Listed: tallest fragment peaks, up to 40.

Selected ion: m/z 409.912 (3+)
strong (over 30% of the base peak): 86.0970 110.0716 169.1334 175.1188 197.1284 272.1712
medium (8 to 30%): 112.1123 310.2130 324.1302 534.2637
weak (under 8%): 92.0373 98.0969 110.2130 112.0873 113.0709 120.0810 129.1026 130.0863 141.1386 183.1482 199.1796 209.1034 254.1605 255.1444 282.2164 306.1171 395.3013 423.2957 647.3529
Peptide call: [Delta:H(2)C(2)]-LGLIPIHADPR (85%); alternatively none of these (15%)
Mods: an acetaldehyde adduct on the N-terminus; Explained intensity: 90%; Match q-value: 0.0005; From protein: DNA-directed RNA polymerases I and III subunit RPAC1 (POLR1C, O15160); Residues: 110-120; Taxon: Homo sapiens; Residues the ladder does not order: L1-G2, P5-D9
Identified fragments:
ion	m/z
imm. L/I	86.0970
imm. H	110.0716
imm. R-NH3	112.0873
a1	112.1123
a2	169.1334
y1	175.1188
b2	197.1284
internal HA	209.1034
y2-H2O	254.1605
y2-NH3	255.1444
y2	272.1712
a3	282.2164
b3	310.2130
internal HAD	324.1302
a4	395.3013
b4	423.2957
internal PIHAD	534.2637

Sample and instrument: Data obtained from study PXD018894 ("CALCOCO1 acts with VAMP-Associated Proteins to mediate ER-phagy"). The sample was taken from Homo sapiens. Sample details: strain: Flp-In T-REx HEK293; material: cell lysate; genotype: stable expression of EGFP-CALCOCO1; treatment: bait: EGFP-CALCOCO1; extract: GFP immunoprecipitate. Digestion protease: trypsin. MS2 spectra: HCD, acquired on Q Exactive.